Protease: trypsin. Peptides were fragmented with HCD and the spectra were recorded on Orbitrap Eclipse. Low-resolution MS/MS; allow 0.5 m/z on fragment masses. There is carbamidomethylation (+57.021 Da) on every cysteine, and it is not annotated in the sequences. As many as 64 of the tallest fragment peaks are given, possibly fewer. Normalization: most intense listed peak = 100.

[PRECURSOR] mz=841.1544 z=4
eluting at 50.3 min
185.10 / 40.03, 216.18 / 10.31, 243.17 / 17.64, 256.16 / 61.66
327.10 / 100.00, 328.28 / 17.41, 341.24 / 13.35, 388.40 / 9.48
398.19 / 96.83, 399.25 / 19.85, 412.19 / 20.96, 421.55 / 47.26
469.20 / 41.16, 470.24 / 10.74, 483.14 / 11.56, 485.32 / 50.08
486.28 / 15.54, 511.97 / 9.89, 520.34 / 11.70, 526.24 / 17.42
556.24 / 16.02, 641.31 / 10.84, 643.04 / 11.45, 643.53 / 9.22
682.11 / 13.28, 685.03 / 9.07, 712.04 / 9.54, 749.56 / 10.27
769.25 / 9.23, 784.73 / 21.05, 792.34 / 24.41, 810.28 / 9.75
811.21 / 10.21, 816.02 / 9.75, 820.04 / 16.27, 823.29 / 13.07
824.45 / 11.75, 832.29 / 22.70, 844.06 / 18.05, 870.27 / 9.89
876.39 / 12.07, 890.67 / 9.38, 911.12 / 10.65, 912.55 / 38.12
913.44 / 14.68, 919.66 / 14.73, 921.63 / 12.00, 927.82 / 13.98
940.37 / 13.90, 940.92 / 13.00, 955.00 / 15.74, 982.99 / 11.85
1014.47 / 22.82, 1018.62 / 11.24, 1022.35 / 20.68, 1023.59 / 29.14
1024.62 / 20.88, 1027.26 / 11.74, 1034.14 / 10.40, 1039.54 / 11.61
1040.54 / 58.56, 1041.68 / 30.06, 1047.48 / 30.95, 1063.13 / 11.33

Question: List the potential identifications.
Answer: (+42.01)-AAAAAAGSGTPREEEAPGGEAAASQAQAPTSAPGGVR (99%)

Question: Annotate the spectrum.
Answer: 185.10 (b2), 256.16 (b3), 327.10 (b4), 398.19 (b5), 399.25 (b5 isotope), 421.55 (y9^2+), 469.20 (b6), 470.24 (b6 isotope), 485.32 (y5), 486.28 (y5 isotope), 526.24 (b7), 556.24 (y6), 912.55 (y10), 913.44 (y10 isotope), 940.37 (y21^2+ or y30-H2O^3+), 982.99 (b22^2+), 1018.62 (b23^2+), 1040.54 (y11), 1041.68 (y11 isotope)

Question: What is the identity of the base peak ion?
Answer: m/z 327.10 is assigned as b4, that is, the first 4 residues (AAAA), charge 1+.

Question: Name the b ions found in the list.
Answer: b2, b3, b4, b5, b6, b7, b22 and b23.